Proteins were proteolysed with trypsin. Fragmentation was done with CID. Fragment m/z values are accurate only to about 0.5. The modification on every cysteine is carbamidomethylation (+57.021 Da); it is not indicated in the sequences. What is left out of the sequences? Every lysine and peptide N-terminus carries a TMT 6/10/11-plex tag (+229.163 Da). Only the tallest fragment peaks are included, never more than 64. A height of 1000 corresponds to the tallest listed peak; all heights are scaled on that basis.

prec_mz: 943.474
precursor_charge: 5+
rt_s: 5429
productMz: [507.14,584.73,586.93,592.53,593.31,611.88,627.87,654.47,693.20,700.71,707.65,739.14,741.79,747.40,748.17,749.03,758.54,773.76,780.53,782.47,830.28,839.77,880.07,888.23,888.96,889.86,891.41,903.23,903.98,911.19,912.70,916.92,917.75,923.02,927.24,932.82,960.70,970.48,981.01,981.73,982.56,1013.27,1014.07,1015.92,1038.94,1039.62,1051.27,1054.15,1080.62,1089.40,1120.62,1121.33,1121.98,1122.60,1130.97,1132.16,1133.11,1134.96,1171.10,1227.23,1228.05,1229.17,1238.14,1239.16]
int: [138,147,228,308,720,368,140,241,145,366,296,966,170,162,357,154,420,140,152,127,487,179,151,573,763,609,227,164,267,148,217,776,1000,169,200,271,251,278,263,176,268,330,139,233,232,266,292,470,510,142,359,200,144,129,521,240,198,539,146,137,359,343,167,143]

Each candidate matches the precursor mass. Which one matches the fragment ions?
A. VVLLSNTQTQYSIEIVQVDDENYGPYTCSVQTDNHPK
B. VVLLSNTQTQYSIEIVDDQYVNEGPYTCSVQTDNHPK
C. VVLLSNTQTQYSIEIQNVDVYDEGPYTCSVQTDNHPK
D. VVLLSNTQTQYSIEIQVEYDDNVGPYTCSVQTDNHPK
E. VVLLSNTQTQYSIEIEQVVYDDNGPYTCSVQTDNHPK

Answer: C

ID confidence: 99%
Labelled peaks: 916.92 (y14++); 1130.97 (b18++); 758.54 (y11++); 1120.62 (y17++); 1228.05 (y19++); 1013.27 (y24+++); 654.47 (b4+); 780.53 (y18+++); 627.87 (y9++)